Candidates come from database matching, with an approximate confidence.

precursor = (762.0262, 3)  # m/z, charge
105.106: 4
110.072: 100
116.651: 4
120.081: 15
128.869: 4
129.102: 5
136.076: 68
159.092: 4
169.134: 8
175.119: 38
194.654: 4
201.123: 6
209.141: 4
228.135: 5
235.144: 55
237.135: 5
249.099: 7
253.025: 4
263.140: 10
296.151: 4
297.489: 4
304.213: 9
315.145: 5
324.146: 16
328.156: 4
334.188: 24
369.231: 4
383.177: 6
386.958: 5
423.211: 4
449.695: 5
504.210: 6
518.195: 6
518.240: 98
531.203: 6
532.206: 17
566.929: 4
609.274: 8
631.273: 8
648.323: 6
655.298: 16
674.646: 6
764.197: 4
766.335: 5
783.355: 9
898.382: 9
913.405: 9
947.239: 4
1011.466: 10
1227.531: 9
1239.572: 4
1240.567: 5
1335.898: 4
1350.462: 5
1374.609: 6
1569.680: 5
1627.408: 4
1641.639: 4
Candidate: VYPVHWQFSELDQHPMDR
How sure: very high, 99%
Molecular formula: C104H146N28O29S
Intensity explained: 77%
Bonds covered: 10 of 17
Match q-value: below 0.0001
Taxon: Homo sapiens
Neutral mass: 2283.057 Da
Termini: one end was not made by the enzyme
Peak annotations: 110.072 [immonium H]; 120.081 [immonium F]; 136.076 [immonium Y]; 159.092 [immonium W]; 175.119 [y1]; 209.141 [internal VH-CO]; 235.144 [a2]; 237.135 [internal VH]; 263.140 [b2]; 296.151 [internal HW-CO]; 315.145 [internal WQ]; 324.146 [internal HW]; 328.156 [y5++]; 334.188 [internal PVH]; 383.177 [y6-H2O++]; 423.211 [internal VHW]; 449.695 [y7++]; 518.240 [y4]; 648.323 [internal PVHWQ]; 655.298 [y5]; 674.646 [y16+++]; 766.335 [y6-NH3]; 783.355 [y6]; 898.382 [y7]; 913.405 [y14++]; 1011.466 [y8]; 1227.531 [y10]; 1374.609 [y11]

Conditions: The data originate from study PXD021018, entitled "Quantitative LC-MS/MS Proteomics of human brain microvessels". Biological source: Homo sapiens. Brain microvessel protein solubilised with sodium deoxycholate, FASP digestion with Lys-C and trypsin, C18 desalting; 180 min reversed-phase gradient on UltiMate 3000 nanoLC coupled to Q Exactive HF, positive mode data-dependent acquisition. Recorded for this sample: material: brain microvessels; extract: tryptic peptides (FASP). Proteolytic enzyme: trypsin. The instrument was Q Exactive HF, and the fragmentation method was HCD.